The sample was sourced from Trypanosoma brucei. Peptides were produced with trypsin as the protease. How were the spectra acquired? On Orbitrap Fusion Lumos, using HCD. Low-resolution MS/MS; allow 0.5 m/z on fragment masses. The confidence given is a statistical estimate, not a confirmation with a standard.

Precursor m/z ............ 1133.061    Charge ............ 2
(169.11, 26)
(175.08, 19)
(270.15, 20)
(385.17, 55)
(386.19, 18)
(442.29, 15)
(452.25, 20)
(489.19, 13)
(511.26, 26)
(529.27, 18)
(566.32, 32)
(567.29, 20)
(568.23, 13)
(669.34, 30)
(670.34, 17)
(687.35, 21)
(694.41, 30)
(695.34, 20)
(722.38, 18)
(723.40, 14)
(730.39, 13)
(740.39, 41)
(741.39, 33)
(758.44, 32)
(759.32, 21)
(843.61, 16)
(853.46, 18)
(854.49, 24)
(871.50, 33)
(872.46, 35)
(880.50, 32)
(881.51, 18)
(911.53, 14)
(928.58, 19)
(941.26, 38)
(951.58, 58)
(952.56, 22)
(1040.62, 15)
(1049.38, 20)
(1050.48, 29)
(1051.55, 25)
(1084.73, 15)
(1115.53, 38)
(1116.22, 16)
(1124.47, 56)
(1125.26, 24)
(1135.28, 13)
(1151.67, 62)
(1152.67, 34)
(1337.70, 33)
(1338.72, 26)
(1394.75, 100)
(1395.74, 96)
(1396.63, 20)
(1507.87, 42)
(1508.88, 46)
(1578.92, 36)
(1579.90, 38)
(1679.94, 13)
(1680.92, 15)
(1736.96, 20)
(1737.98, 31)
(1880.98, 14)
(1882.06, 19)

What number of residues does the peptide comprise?
It has 21 residues.

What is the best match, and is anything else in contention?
{"PATDGSGTALGWTVAWKNNYR": 0.99}

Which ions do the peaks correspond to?
169.11 → b2
175.08 → y1
270.15 → b3
385.17 → b4
386.19 → b4 isotope
442.29 → b5
452.25 → y3
511.26 → b6-H2O
529.27 → b6
566.32 → y4
669.34 → b8-H2O or y10++
687.35 → b8
694.41 → y5
730.39 → a9
740.39 → b9-H2O
758.44 → b9
853.46 → b10-H2O
871.50 → b10
880.50 → y6
881.51 → y6 isotope
928.58 → b11
941.26 → y17++
951.58 → y7
952.56 → y7 isotope
1049.38 → y19++
1050.48 → y8
1051.55 → y8 isotope
1084.73 → y20++
1124.47 → prec-H2O++
1151.67 → y9
1152.67 → y9 isotope
1337.70 → y10
1338.72 → y10 isotope
1394.75 → y11
1395.74 → y11 isotope
1507.87 → y12
1508.88 → y12 isotope
1578.92 → y13
1579.90 → y13 isotope
1679.94 → y14
1680.92 → y14 isotope
1736.96 → y15
1880.98 → y17
1882.06 → y17 isotope

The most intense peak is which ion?
Assignment for m/z 1394.75: y11, i.e. the last 11 residues (GWTVAWKNNYR), charge 1+.